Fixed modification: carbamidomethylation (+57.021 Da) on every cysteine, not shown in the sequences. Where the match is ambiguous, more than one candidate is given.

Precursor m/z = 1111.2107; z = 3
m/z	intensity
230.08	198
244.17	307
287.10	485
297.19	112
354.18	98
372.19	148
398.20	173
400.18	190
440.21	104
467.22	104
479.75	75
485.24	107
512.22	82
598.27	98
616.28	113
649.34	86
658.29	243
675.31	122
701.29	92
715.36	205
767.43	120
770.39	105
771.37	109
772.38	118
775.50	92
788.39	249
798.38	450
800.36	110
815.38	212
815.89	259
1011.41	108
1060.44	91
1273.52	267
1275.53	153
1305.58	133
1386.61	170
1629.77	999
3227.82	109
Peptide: DNGIFGAIPTGAASMVTVPAGVDCTYFFDIPK - good, 90%
Explained intensity: 59%
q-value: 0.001
Observed mass: 3330.610 Da
Annotated peaks:
244.17 y2 +PK
1305.58 y10
1629.77 y14
815.38 y14++
230.08 b2 +DN
287.10 b3 +G
400.18 b4 +I
675.31 b7 +FGA
788.39 b8 +I
658.29 b7-NH3
770.39 b8-H2O
771.37 b8-NH3
372.19 a4
398.20 internal PTGAA
440.21 internal PAGVD
485.24 internal PTGAAS
815.89 y14++ M+1

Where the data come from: Proteolysis: trypsin. Tandem mass spectra were obtained by HCD.